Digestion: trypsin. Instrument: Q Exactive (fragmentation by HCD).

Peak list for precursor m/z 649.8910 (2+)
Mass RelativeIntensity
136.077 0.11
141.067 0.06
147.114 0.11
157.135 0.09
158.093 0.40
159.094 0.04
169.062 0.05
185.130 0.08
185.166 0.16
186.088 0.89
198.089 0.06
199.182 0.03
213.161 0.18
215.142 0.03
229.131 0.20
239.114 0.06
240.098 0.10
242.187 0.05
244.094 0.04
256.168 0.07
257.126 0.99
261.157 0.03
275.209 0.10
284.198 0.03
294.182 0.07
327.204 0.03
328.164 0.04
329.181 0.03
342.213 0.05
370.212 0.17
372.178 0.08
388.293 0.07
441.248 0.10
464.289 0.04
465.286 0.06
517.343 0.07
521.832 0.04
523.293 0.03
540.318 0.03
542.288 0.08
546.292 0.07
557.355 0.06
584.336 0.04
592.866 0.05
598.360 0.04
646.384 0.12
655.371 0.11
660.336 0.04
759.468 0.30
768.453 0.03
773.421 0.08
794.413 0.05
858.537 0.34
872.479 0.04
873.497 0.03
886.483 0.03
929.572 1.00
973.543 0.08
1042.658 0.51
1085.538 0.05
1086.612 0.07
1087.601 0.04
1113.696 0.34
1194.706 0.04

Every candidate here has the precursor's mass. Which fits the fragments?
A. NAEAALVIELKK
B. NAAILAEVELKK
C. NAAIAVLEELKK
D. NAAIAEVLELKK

NAAIAVLEELKK, choice C. Per candidate, the matched b and y ions number 8 for A, 14 for B, 19 for C and 16 for D.

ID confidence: 99%
Ions assigned: y1 = 147.114 | internal AI-CO = 157.135 | a2 = 158.093 | b2-NH3 = 169.062 | internal AI = 185.130 | internal VL-CO = 185.166 | b2 = 186.088 | internal VL = 213.161 | a3 = 229.131 | b3-H2O = 239.114 | b3-NH3 = 240.098 | internal LK = 242.187 | internal AAI = 256.168 | b3 = 257.126 | y2 = 275.209 | internal IAV = 284.198 | internal AAIA = 327.204 | a4 = 342.213 | b4 = 370.212 | internal LEE = 372.178 | y3 = 388.293 | b5 = 441.248 | y8^2+ = 465.286 | y4 = 517.343 | y9^2+ = 521.832 | b6-NH3 = 523.293 | b6 = 540.318 | y10^2+ = 557.355 | y11^2+ = 592.866 | y5 = 646.384 | y6 = 759.468 | y7 = 858.537 | y8 = 929.572 | y9 = 1042.658 | y10 = 1113.696